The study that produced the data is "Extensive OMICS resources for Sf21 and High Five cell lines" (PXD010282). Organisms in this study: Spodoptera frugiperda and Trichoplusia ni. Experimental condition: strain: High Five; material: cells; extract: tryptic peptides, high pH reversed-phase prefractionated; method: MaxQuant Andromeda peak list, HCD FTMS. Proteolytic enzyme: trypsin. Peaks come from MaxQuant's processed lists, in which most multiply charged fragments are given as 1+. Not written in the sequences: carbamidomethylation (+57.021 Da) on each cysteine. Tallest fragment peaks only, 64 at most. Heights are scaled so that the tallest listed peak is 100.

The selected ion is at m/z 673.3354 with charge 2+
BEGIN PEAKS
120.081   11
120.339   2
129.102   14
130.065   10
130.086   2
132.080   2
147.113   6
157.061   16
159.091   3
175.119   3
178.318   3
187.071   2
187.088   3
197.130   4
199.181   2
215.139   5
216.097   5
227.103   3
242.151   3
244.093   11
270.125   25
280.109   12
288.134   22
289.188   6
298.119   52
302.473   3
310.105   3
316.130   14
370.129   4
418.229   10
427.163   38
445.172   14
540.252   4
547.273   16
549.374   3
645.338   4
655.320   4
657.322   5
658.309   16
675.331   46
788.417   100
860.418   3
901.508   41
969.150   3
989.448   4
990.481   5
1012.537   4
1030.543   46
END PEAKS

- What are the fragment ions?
  129.102 is y1-H2O, 130.086 is y1-NH3, 147.113 is y1, 159.091 is Imm-W, 242.151 is internal-IQ, 288.134 is a2, 289.188 is y3, 298.119 is b2-H2O, 316.130 is b2, 418.229 is y4, 427.163 is b3-H2O, 445.172 is b3, 540.252 is b4-H2O, 547.273 is y5, 657.322 is y6-H2O, 658.309 is y6-NH3, 675.331 is y6, 788.417 is y7, 901.508 is y8, 1012.537 is y9-H2O, 1030.543 is y9

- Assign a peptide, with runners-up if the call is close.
  EWEIIQEEAAK
Confidence in the match: confident, 99%
Lower-ranked matches: none found

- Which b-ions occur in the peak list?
  b2 and b3.

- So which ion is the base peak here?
  The signal at m/z 788.417 is annotated y7: the last 7 residues (IQEEAAK), charge 1+.

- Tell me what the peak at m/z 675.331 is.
  m/z 675.331 represents y6, namely the last 6 residues (QEEAAK), charge 1+.